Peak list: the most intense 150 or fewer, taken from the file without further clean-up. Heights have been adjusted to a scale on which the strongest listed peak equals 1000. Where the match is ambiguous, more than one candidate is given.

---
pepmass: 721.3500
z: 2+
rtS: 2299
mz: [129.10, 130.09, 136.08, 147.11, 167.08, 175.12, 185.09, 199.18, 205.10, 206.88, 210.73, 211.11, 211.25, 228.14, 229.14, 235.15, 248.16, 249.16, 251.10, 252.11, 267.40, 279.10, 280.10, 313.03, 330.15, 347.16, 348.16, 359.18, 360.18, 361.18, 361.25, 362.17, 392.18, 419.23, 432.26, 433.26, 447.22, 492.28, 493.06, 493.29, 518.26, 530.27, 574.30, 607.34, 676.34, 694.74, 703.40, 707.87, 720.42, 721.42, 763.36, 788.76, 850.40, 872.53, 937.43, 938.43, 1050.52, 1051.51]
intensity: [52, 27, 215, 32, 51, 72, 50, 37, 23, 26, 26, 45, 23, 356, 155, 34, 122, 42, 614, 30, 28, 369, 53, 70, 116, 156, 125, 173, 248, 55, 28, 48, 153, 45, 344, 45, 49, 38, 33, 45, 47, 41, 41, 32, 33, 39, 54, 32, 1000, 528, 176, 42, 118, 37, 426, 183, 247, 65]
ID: N[+0.9840]YLLSSSEDGTVR (confidence 99%)
Elemental formula: C60H96N16O25 | Calculated monoisotopic mass: 1440.6733 Da | Precursor error: +8.5 ppm | Share of listed intensity explained: 42% | Precursor neutral mass: 1440.685 Da | Stretches of unproven order: N1-Y2, E8-D9, G10-V12
Peak labels: immonium Y at 136.08, y1 at 175.12, a2 at 251.10, a2 isotope at 252.11, b2 at 279.10, b2 isotope at 280.10, b3 at 392.18, y4 at 432.26, y4 isotope at 433.26, y6 at 676.34, y7 at 763.36, y8 at 850.40, y9 at 937.43, y9 isotope at 938.43, y10 at 1050.52

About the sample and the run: Species: Homo sapiens. The protease used was trypsin. Ions fragmented via HCD.